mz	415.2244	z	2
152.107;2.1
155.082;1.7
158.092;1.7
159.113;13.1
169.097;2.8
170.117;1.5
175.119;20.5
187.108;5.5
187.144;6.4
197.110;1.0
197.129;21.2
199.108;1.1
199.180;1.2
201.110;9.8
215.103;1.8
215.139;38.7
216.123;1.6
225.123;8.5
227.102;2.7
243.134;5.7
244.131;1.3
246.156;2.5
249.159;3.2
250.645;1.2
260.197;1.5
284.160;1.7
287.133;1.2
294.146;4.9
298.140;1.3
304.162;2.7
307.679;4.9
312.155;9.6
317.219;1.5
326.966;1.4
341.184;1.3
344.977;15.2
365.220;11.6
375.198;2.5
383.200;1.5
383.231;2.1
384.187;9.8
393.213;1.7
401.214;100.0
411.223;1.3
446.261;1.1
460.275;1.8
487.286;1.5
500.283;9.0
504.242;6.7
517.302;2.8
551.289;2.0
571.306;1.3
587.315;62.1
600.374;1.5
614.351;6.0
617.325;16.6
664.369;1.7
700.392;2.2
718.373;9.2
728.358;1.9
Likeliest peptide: ELSVPER
Certainty: secure, 99%
Mods: none
Bond coverage: 6 of 6
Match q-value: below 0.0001
From protein: Aconitate hydratase A (aco, O67656)
Location: 202-208
Species: Aquifex aeolicus
Precursor neutral mass: 828.434 Da
Residues the ladder does not order: none
Matched peaks:
158.092 y1-NH3
159.113 int. SV-CO
169.097 int. SV-H2O
175.119 y1
187.108 int. SV
197.129 int. VP
199.108 int. PE-CO
215.139 a2
225.123 b2-H2O
227.102 int. PE
243.134 b2
250.645 y4++
284.160 int. SVP
287.133 y2-NH3
304.162 y2
312.155 b3-H2O
383.200 y3-H2O
384.187 y3-NH3
401.214 y3
411.223 b4-H2O
500.283 y4
587.315 y5
700.392 y6

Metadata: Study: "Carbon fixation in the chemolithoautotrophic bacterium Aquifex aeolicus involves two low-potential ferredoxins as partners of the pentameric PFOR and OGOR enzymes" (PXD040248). Source organism: Aquifex aeolicus. The proteins were cleaved with trypsin. Data were collected with HCD fragmentation on Q Exactive.